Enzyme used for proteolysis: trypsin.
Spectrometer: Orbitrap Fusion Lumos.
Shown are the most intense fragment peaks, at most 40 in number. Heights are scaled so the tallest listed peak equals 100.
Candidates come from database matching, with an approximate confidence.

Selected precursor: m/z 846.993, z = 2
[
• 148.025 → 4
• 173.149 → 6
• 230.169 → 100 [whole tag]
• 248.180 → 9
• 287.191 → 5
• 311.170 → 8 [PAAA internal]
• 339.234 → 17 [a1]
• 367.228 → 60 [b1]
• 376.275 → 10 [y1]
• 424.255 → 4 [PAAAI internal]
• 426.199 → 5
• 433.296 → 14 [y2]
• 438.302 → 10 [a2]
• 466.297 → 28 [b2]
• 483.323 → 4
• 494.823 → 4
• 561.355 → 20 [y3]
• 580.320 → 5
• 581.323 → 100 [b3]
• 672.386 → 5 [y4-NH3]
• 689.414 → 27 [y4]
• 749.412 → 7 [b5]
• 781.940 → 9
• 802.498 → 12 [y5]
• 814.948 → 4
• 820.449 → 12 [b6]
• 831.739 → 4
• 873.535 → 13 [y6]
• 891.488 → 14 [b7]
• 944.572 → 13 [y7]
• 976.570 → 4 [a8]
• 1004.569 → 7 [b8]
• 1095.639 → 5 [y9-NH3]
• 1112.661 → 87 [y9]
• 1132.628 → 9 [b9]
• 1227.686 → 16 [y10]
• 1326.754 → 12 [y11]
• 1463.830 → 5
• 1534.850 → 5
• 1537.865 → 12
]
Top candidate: [+229.1629]-HVDPAAAIQQGK[+229.1629] [99%]
Mods: a TMT 6/10/11-plex tag on the N-terminus and a TMT 6/10/11-plex tag on K12
Chemical formula: C69[13C]8H127N19[15N]2O21
Explained intensity: 88%
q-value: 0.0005
Order not shown by the fragments: P4-A5